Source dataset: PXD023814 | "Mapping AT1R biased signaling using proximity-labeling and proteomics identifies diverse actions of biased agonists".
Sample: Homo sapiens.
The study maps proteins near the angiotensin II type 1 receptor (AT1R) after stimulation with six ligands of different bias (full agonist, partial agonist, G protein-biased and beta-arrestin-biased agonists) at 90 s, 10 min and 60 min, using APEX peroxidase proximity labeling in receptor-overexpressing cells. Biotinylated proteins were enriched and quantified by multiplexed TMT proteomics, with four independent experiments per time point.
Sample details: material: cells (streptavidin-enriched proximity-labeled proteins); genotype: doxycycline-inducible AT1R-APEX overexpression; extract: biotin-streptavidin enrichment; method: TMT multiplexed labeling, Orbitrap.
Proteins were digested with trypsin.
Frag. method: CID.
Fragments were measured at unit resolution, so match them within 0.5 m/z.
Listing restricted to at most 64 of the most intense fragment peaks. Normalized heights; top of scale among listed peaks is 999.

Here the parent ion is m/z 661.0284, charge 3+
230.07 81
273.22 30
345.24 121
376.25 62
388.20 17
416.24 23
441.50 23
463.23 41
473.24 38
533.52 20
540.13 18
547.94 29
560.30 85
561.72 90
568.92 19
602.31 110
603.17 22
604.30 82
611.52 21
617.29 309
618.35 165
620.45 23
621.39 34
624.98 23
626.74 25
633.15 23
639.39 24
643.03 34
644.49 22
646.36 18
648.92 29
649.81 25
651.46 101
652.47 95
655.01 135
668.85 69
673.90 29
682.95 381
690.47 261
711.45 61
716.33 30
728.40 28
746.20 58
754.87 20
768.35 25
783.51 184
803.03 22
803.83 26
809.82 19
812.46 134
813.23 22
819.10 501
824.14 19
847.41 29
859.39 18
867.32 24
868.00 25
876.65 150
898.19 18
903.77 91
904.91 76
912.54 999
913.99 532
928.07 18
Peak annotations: 376.25 [y1]; 463.23 [y2]; 560.30 [y3]; 617.29 [y4]; 768.35 [y5]; 533.52 [y8++]; 690.47 [y12++]; 754.87 [y13++]; 783.51 [y14++]; 819.10 [y15++]; 345.24 [b1]; 416.24 [b2]; 473.24 [b3]; 602.31 [b4]; 716.33 [b6]; 682.95 [b12++]; 711.45 [b13++]; 655.01 [precursor-H2O+++]; 603.17 [b4 M+1]; 618.35 [y4 M+1]
Likeliest peptide: [TMT6plex]-DAGEGGLSLAIEGPSK[TMT6plex] with a sodium ion in place of a proton (+21.982 Da); the site is not settled
Confidence: 90%
Not ruled out: n/a